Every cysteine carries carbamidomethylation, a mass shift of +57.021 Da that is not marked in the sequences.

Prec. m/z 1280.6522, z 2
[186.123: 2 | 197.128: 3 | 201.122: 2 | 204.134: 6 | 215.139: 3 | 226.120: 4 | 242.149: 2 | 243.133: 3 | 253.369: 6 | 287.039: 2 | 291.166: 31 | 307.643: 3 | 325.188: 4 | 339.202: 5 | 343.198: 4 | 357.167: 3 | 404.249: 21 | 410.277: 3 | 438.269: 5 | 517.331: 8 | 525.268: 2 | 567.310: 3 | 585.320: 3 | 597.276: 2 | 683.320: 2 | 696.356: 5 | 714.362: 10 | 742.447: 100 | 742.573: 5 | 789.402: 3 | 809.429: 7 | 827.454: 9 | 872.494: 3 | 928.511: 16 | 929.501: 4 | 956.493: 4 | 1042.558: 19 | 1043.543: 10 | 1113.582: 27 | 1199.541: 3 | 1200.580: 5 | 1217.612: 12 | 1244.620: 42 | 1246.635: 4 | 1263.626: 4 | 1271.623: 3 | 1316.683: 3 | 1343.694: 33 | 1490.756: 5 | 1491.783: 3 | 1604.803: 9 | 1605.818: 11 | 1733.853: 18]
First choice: GLATLEELENFVMANGEPQLLSGK (99%)
PTMs: none
Elemental formula: C112H182N28O38S
Bond coverage: 17 of 23
From protein: Xylose isomerase (NEMVEDRAFT_v1g229384, A7S4Q7)
Precursor neutral mass: 2559.290 Da
Residues the ladder does not order: G1-A3, L5-E6, G16-E17, P18-Q19, G23-K24
Identified fragments:
m/z 204.134: y2 +GK
m/z 291.166: y3 +S
m/z 404.249: y4 +L
m/z 517.331: y5 +L
m/z 742.447: y7 +PQ
m/z 928.511: y9 +GE
m/z 1042.558: y10 +N
m/z 1113.582: y11 +A
m/z 1244.620: y12 +M
m/z 1343.694: y13 +V
m/z 1490.756: y14 +F
m/z 1604.803: y15 +N
m/z 1733.853: y16 +E
m/z 242.149: b3 +GLA
m/z 343.198: b4 +T
m/z 585.320: b6 +LE
m/z 714.362: b7 +E
m/z 827.454: b8 +L
m/z 956.493: b9 +E
m/z 1217.612: b11 +NF
m/z 1316.683: b12 +V
m/z 186.123: y2-H2O
m/z 325.188: b4-H2O
m/z 438.269: b5-H2O
m/z 567.310: b6-H2O
m/z 696.356: b7-H2O
m/z 809.429: b8-H2O
m/z 1200.580: b11-NH3
m/z 1271.623: parent-H2O²⁺
m/z 197.128: int. TL-H2O
m/z 201.122: int. LS
m/z 215.139: int. TL
m/z 226.120: int. PQ
m/z 243.133: int. LE
m/z 339.202: int. PQL
m/z 1605.818: y15 isotope

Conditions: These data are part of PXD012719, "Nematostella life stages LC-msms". Derived from Nematostella vectensis. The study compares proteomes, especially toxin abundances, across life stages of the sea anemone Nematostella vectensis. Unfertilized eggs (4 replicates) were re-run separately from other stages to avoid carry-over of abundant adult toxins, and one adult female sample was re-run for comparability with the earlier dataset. The proteins were cleaved with trypsin. Data acquired on Q Exactive. Fragment peaks have been charge-reduced to 1+ wherever their charge could be determined.